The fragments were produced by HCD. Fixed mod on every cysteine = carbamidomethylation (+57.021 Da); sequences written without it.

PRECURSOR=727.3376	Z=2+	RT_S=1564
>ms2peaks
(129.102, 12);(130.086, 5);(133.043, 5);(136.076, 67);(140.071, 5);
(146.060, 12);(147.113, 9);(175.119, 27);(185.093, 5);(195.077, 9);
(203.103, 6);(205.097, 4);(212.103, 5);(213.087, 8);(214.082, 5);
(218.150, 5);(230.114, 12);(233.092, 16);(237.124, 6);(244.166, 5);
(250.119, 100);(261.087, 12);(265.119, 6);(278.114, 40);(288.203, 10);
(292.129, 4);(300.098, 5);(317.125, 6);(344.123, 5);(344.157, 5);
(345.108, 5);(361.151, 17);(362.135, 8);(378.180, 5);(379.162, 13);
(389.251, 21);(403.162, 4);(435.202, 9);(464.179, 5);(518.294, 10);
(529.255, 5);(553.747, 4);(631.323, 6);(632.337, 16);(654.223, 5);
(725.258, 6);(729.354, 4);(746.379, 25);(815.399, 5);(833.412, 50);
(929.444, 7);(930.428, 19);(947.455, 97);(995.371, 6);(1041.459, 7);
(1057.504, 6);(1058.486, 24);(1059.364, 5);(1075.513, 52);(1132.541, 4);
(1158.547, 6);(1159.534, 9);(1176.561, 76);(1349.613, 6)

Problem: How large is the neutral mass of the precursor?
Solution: 1452.661 Da, which is the difference m/z − 1.00728 multiplied by 2.

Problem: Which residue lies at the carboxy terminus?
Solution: Arginine (R)

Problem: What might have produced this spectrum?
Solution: NYTQNSNNETLR
Match probability: 99%

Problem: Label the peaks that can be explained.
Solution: a_2 (250.119), y_8 (947.455), y_10 (1176.561), imm Y (136.076), y_9 (1075.513), y_7 (833.412), b_2 (278.114), y_1 (175.119), y_6 (746.379), y_9-NH3 (1058.486), y_3 (389.251), y_8-NH3 (930.428), b_3-H2O (361.151), y_5 (632.337), b_3 (379.162), b_2-NH3 (261.087), int(TQ) (230.114), y_2 (288.203), y_4 (518.294), y_10-NH3 (1159.534), b_3-NH3 (362.135), y_8-H2O (929.444), int(YT-CO) (237.124), y_9-H2O (1057.504), y_10-H2O (1158.547), int(YT) (265.119), int(TQ-H2O) (212.103), y_9-H2O++ (529.255), y_7-H2O (815.399), int(TQN) (344.157), y_6-NH3 (729.354)

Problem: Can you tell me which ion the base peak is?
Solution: m/z 250.119 = a_2; the first 2 residues (NY), charge 1+, minus CO.

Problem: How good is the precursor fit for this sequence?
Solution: The deviation from the calculated m/z of 727.3369 is +0.9 ppm.